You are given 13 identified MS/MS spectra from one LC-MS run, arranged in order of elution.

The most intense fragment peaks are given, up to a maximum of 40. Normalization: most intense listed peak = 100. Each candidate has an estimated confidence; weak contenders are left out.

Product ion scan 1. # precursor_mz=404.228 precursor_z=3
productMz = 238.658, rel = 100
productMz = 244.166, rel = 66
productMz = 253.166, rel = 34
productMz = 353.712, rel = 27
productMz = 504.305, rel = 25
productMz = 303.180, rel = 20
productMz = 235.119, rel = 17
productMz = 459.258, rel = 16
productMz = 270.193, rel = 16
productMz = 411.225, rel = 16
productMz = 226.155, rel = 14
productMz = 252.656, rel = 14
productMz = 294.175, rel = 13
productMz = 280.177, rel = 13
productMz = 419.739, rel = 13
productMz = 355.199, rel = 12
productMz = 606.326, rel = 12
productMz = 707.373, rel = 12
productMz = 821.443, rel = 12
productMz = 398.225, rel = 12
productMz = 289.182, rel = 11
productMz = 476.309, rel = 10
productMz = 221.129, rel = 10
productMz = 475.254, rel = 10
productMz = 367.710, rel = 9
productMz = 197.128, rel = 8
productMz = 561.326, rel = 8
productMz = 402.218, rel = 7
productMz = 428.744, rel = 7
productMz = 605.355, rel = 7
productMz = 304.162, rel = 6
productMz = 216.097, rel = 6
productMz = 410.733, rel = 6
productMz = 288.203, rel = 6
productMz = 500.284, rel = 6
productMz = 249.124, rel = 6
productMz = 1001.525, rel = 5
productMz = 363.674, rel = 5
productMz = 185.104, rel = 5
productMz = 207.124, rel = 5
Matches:
  LRPHTFSQPK [high, 99%]
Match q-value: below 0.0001
Residues whose order the peaks leave open: L1-R2, P3-H4, S7-Q8, P9-K10
Peak annotations: 244.166 [y2]; 459.258 [y4]; 606.326 [y5]; 707.373 [y6]; 270.193 [b2]; 504.305 [b4]; 252.656 [b4++]; 605.355 [b5]; 303.180 [b5++]; 226.155 [y2-H2O]; 355.199 [y3-NH3]; 221.129 [y4-H2O++]; 253.166 [b2-NH3]; 294.175 [b5-H2O++]; 367.710 [b6-H2O++]; 821.443 [b7-H2O]; 411.225 [b7-H2O++]; 475.254 [b8-H2O++]; 476.309 [a4]; 398.225 [prec-H2O+++]; 207.124 [PH-CO internal]; 216.097 [SQ internal]; 235.119 [PH internal]; 249.124 [TF internal]

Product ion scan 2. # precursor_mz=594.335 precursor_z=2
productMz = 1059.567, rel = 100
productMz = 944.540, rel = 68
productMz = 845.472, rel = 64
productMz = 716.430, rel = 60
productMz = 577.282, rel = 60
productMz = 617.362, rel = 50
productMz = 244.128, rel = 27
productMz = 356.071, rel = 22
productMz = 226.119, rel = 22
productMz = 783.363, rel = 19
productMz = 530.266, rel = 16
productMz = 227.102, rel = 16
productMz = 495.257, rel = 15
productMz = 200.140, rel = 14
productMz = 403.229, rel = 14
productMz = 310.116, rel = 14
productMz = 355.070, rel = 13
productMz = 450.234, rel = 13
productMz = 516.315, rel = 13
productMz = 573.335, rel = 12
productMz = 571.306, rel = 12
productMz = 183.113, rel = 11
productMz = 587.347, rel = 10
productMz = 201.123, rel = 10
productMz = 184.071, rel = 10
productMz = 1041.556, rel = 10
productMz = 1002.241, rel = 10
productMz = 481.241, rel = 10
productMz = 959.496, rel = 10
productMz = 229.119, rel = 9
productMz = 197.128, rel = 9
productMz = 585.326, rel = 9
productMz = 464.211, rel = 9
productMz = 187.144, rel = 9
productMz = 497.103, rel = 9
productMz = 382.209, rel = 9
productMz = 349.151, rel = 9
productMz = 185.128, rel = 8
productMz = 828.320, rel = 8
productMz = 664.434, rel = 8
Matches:
  KDVEVTLIDR [high, 99%]
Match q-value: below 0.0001
Residues whose order the peaks leave open: I8-R10
Peak annotations: 403.229 [y3]; 516.315 [y4]; 617.362 [y5]; 716.430 [y6]; 845.472 [y7]; 944.540 [y8]; 1059.567 [y9]; 244.128 [b2]; 571.306 [b5]; 1041.556 [y9-H2O]; 226.119 [b2-H2O]; 227.102 [b2-NH3]; 585.326 [prec-H2O++]; 183.113 [VT-H2O internal]; 201.123 [VT internal]; 229.119 [VE internal]

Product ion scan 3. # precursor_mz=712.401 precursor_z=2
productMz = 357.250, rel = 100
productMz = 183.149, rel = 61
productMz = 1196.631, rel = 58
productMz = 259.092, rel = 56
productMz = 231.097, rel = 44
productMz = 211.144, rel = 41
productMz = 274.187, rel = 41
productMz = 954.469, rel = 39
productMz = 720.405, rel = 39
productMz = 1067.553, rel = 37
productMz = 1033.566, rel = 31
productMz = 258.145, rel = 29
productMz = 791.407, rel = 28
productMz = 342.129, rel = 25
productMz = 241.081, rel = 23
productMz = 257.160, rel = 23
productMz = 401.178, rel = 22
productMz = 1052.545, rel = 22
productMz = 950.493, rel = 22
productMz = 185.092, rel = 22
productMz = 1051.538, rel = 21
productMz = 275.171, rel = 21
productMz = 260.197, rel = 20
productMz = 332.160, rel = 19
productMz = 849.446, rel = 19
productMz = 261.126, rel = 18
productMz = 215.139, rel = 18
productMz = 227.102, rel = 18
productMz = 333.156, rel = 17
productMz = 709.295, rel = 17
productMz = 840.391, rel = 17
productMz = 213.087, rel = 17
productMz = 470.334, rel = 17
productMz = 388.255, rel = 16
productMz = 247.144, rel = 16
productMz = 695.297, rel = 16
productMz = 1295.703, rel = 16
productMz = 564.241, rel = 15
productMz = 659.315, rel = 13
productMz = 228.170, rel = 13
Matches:
  KVYGGGTQYIPIK [high, 99%]
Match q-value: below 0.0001
Residues whose order the peaks leave open: G4-Q8, I12-K13
Peak annotations: 260.197 [y2]; 357.250 [y3]; 470.334 [y4]; 1033.566 [y10]; 1196.631 [y11]; 1295.703 [y12]; 228.170 [b2]; 791.407 [b8]; 954.469 [b9]; 1067.553 [b10]; 211.144 [b2-NH3]

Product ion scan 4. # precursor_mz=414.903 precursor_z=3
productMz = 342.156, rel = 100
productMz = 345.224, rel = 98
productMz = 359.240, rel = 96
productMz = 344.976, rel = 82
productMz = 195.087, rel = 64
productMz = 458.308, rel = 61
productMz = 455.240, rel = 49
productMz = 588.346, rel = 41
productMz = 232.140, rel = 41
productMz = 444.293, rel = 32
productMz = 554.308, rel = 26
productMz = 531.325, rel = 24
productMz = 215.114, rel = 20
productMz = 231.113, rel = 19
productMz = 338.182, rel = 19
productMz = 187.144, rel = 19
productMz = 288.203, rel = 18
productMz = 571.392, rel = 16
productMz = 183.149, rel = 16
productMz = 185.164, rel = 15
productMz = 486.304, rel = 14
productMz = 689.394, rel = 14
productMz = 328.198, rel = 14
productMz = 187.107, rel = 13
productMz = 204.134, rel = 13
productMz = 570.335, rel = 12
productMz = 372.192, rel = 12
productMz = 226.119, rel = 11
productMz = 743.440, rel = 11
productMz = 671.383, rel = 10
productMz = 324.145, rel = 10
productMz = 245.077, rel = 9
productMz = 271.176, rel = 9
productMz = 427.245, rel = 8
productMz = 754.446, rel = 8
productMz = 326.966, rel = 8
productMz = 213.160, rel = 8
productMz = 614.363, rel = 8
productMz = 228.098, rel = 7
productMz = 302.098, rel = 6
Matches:
  GHFLVTGSVLGR [high, 99%]
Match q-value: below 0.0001
Residues whose order the peaks leave open: G1-H2, G11-R12
Peak annotations: 232.140 [y2]; 345.224 [y3]; 444.293 [y4]; 531.325 [y5]; 588.346 [y6]; 689.394 [y7]; 195.087 [b2]; 342.156 [b3]; 455.240 [b4]; 554.308 [b5]; 215.114 [y2-NH3]; 328.198 [y3-NH3]; 570.335 [y6-H2O]; 671.383 [y7-H2O]; 324.145 [b3-H2O]; 427.245 [a4]; 185.164 [LV-CO internal]; 187.107 [SV internal]; 213.160 [LV internal]

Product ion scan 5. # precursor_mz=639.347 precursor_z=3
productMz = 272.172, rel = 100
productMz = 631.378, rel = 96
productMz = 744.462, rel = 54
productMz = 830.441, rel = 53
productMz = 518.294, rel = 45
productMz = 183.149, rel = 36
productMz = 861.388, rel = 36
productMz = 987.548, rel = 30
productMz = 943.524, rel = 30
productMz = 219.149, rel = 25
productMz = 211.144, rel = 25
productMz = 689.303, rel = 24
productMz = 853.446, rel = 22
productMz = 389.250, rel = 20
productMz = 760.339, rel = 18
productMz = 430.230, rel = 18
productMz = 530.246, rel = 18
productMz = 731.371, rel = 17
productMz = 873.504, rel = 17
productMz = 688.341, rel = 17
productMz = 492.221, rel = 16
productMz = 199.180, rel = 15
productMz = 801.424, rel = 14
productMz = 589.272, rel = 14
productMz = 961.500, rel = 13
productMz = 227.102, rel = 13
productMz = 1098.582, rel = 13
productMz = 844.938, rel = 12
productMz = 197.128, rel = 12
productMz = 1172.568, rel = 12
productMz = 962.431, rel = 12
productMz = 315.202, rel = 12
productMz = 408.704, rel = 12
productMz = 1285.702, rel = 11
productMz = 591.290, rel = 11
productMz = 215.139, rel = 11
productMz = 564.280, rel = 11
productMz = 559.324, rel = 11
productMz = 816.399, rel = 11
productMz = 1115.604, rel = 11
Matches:
  LPPGHEAVQNEIIELTR [high, 99%]
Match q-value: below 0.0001
Residues whose order the peaks leave open: L1-P2, P3-E6, A7-V8, L15-R17
Peak annotations: 389.250 [y3]; 518.294 [y4]; 631.378 [y5]; 744.462 [y6]; 873.504 [y7]; 987.548 [y8]; 1115.604 [y9]; 1285.702 [y11]; 853.446 [y15++]; 211.144 [b2]; 801.424 [b8]; 1172.568 [b11]; 1098.582 [y9-NH3]; 844.938 [y15-NH3++]; 183.149 [a2]; 197.128 [LT-H2O internal]; 215.139 [LT internal]; 492.221 [PGHEA internal]; 589.272 [PPGHEA internal]; 591.290 [PGHEAV internal]

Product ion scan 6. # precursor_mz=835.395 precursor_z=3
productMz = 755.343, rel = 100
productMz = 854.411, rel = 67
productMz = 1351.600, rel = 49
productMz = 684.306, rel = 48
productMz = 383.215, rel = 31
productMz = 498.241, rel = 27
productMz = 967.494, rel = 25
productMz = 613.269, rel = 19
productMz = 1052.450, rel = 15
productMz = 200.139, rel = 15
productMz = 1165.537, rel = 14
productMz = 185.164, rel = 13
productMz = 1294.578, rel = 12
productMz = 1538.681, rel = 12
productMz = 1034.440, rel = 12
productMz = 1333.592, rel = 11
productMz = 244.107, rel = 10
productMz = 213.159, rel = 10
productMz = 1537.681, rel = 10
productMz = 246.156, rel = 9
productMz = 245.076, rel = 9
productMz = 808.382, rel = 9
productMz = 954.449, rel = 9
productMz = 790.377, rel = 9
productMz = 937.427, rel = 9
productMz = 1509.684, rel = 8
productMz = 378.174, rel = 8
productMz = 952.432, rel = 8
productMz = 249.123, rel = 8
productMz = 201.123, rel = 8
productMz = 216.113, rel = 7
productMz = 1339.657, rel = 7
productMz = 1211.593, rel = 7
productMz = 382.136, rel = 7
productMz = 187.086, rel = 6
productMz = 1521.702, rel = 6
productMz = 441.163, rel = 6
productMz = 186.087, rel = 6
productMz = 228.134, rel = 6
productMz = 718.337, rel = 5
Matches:
  EDVDIVHEDIEGWLVAADDAHR [high, 99%]
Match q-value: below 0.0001
Residues whose order the peaks leave open: E1-D2, V3-H7, A20-R22
Peak annotations: 383.215 [y3]; 498.241 [y4]; 613.269 [y5]; 684.306 [y6]; 755.343 [y7]; 378.174 [y7++]; 854.411 [y8]; 967.494 [y9]; 245.076 [b2]; 808.382 [b7]; 937.427 [b8]; 1052.450 [b9]; 1165.537 [b10]; 1294.578 [b11]; 1351.600 [b12]; 1537.681 [b13]; 441.163 [b4-H2O]; 790.377 [b7-H2O]; 1034.440 [b9-H2O]; 1333.592 [b12-H2O]; 1509.684 [a13]; 185.164 [IV-CO internal]; 213.159 [IV internal]; 216.113 [GW-CO internal]; 244.107 [GW internal]; 382.136 [HED internal]; 1538.681 [b13 isotope]

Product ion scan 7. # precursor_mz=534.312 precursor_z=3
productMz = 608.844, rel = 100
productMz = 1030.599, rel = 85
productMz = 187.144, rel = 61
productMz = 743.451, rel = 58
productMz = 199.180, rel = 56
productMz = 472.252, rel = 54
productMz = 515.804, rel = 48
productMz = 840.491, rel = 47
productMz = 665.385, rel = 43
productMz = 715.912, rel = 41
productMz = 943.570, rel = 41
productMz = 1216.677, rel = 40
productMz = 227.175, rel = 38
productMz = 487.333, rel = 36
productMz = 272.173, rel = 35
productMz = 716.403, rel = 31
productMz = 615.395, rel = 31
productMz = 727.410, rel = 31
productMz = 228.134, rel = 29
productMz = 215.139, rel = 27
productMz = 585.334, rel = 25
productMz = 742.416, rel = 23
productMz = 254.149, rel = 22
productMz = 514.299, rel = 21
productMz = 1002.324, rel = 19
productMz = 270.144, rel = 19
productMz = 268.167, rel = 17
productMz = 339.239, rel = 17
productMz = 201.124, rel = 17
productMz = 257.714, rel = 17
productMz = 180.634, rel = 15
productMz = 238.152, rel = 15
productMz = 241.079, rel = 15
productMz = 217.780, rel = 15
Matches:
  VATLWSSLQQALRK [high, 99%]
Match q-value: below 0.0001
Residues whose order the peaks leave open: V1-A2, S7-L8, A11-K14
Peak annotations: 487.333 [y4]; 615.395 [y5]; 743.451 [y6]; 943.570 [y8]; 1030.599 [y9]; 515.804 [y9++]; 1216.677 [y10]; 608.844 [y10++]; 665.385 [y11++]; 715.912 [y12++]; 742.416 [y13-H2O++]; 254.149 [b3-H2O]; 187.144 [TL-CO internal]; 201.124 [SL internal]; 215.139 [TL internal]; 472.252 [ATLW internal]

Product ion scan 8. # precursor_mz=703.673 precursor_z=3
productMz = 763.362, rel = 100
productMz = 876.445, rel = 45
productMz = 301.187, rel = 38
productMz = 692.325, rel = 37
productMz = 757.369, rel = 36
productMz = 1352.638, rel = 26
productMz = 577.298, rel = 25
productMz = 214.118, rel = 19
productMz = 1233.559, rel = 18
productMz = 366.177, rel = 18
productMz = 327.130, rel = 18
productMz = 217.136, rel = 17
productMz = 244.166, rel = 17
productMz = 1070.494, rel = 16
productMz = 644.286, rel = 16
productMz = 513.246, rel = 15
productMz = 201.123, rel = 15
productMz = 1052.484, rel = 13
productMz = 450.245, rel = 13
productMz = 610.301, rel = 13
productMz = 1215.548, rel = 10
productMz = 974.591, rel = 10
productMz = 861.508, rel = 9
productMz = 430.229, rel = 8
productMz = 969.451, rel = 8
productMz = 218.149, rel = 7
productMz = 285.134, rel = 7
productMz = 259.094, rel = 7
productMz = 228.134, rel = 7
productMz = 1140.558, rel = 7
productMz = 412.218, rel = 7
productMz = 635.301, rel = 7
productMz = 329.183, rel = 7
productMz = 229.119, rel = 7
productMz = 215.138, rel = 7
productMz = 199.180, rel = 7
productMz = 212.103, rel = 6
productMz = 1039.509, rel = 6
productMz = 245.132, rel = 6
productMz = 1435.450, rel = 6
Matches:
  LMDIHFPDTYLADFEGPK [high, 99%]
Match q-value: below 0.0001
Residues whose order the peaks leave open: L1-M2, D3-H5, P7-D8, P17-K18
Peak annotations: 244.166 [y2]; 301.187 [y3]; 430.229 [y4]; 577.298 [y5]; 692.325 [y6]; 763.362 [y7]; 876.445 [y8]; 1039.509 [y9]; 1140.558 [y10]; 1352.638 [y12]; 245.132 [b2]; 610.301 [b5]; 757.369 [b6]; 969.451 [b8]; 1070.494 [b9]; 1233.559 [b10]; 412.218 [y4-H2O]; 1052.484 [b9-H2O]; 1215.548 [b10-H2O]; 217.136 [a2]; 201.123 [DI-CO internal]; 229.119 [DI internal]; 285.134 [HF internal]; 366.177 [DIH internal]; 513.246 [DIHF internal]

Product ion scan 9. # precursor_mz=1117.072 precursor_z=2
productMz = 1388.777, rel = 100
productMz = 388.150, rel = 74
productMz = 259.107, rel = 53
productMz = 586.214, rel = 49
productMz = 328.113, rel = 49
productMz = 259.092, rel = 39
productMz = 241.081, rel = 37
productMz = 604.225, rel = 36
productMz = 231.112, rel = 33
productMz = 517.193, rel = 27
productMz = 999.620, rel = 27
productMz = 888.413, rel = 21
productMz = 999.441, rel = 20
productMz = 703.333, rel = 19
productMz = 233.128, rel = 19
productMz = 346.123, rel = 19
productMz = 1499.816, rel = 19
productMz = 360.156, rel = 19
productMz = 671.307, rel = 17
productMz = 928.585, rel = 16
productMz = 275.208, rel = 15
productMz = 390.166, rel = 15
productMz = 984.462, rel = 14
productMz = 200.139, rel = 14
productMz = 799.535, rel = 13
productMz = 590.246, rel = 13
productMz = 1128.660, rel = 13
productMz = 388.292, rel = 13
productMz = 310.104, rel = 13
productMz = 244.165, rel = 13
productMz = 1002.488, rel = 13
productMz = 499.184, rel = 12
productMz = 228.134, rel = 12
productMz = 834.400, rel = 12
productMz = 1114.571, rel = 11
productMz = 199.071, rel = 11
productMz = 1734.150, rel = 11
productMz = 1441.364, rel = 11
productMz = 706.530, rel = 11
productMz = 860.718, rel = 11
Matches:
  [Gln->pyro-Glu]-QFEESIQPYEAELNAIIKK [high, 99%]
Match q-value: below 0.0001
Residues whose order the peaks leave open: Q1-F2, I6-Q7, P8-Y9, L13-I16
Peak annotations: 275.208 [y2]; 388.292 [y3]; 799.535 [y7]; 928.585 [y8]; 999.620 [y9]; 1128.660 [y10]; 1388.777 [y12]; 259.107 [b2]; 388.150 [b3]; 517.193 [b4]; 604.225 [b5]; 1499.816 [y13-NH3]; 499.184 [b4-H2O]; 586.214 [b5-H2O]; 231.112 [a2]; 360.156 [a3]; 200.139 [LN-CO internal]; 228.134 [LN internal]; 241.081 [EE-H2O internal]; 259.092 [EE internal]; 328.113 [EES-H2O internal]; 346.123 [EES internal]; 390.166 [PYE internal]; 590.246 [PYEAE internal]; 703.333 [PYEAEL internal]

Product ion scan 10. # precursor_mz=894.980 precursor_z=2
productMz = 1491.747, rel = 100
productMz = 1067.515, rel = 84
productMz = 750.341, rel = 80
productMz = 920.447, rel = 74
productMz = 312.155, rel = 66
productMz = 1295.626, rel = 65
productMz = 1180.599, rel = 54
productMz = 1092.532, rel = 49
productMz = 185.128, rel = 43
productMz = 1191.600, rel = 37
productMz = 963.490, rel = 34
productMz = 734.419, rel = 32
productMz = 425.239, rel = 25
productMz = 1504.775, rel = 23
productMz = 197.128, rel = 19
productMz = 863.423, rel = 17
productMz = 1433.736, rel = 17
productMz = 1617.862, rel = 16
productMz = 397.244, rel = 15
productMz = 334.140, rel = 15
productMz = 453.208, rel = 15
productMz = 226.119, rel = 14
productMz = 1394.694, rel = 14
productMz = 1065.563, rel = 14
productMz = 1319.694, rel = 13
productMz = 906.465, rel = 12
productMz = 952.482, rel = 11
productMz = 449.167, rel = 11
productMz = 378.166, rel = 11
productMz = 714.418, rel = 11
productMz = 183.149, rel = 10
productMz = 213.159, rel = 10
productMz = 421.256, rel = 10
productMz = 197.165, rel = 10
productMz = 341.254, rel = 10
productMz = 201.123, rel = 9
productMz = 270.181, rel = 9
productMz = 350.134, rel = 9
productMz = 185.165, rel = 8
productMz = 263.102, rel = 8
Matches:
  ALIPVDLFGLPAEYDR [high, 99%]
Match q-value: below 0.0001
Residues whose order the peaks leave open: A1-L2, P11-E13, Y14-R16
Peak annotations: 453.208 [y3]; 750.341 [y6]; 863.423 [y7]; 920.447 [y8]; 1067.515 [y9]; 1180.599 [y10]; 1295.626 [y11]; 1394.694 [y12]; 1491.747 [y13]; 185.128 [b2]; 197.128 [PV internal]; 312.155 [PVD internal]; 425.239 [IPVD internal]

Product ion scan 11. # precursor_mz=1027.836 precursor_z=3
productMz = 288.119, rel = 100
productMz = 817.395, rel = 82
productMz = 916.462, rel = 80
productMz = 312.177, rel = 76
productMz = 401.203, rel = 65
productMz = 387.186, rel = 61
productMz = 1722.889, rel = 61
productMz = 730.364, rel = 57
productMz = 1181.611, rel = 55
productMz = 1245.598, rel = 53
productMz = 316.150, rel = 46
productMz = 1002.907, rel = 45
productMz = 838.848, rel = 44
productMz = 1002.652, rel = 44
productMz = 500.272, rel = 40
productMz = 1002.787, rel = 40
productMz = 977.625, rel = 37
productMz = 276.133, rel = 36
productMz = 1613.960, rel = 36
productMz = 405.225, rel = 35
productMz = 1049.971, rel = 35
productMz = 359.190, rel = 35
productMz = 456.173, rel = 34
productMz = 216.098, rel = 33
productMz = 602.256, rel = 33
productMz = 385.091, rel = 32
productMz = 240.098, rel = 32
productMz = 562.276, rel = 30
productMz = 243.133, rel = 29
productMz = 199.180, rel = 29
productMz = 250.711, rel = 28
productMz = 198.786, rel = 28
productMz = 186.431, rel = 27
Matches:
  VTDALITNFQQPETTLM[Oxidation]M[Oxidation]VVSAFAEHR [fairly high, 90%]
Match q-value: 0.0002
Residues whose order the peaks leave open: V1-D3, I6-V19, A22-E25, H26-R27
Peak annotations: 312.177 [y2]; 730.364 [y6]; 817.395 [y7]; 916.462 [y8]; 316.150 [b3]; 387.186 [b4]; 500.272 [b5]; 1245.598 [y11-CH4SO]; 359.190 [a4]; 288.119 [TDA internal]; 401.203 [TDAL internal]

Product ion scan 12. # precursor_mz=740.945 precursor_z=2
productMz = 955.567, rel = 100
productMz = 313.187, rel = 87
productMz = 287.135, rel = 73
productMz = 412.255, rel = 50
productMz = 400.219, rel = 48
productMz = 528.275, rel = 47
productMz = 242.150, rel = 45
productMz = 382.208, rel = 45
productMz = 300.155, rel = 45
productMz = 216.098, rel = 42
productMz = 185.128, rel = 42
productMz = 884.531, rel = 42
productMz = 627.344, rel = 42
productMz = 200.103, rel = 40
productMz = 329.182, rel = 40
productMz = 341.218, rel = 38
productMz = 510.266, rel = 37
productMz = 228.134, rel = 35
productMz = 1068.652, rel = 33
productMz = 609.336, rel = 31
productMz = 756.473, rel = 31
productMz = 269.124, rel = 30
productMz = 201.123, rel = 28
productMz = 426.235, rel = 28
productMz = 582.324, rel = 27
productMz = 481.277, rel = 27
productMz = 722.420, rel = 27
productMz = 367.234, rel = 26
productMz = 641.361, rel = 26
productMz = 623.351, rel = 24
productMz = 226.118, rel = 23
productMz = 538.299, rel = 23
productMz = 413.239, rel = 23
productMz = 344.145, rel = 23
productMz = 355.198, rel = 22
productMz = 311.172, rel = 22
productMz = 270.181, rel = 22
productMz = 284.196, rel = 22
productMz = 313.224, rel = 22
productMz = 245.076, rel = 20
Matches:
  LGELIAQAVINALR [fairly high, 90%]
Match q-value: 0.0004
Residues whose order the peaks leave open: L1-E3, A8-R14
Peak annotations: 756.473 [y7]; 884.531 [y8]; 955.567 [y9]; 1068.652 [y10]; 300.155 [b3]; 413.239 [b4]

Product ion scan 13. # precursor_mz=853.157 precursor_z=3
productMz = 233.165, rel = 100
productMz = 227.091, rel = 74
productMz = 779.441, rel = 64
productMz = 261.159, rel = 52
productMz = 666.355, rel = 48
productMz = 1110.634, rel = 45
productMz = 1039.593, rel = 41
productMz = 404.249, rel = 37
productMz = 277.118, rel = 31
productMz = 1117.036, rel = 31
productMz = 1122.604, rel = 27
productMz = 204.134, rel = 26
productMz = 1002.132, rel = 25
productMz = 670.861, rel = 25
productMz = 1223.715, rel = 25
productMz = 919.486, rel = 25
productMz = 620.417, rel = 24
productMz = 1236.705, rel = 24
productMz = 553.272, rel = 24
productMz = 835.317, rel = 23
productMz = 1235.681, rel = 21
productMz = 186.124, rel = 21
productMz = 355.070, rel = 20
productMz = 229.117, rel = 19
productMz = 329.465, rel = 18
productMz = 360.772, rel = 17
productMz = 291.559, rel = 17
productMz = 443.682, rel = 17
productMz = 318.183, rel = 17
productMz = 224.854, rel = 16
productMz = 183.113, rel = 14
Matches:
  KSPMFTIFGLLVLAFLLINTYR [fairly high, 90%]
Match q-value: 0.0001
Residues whose order the peaks leave open: K1-L10, F15-L16, N19-R22
Peak annotations: 553.272 [y4]; 666.355 [y5]; 779.441 [y6]; 1039.593 [y8]; 1110.634 [y9]; 1223.715 [y10]; 1122.604 [b10]; 1235.681 [b11]; 318.183 [IFG internal]

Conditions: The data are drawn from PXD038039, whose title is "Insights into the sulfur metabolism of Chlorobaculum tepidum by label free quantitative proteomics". The biological material was derived from Chlorobaculum tepidum TLS. Recorded for this sample: material: whole cell lysate; time: 20 hours post incubation. Cleaved with trypsin. The peptide ions were fragmented by HCD.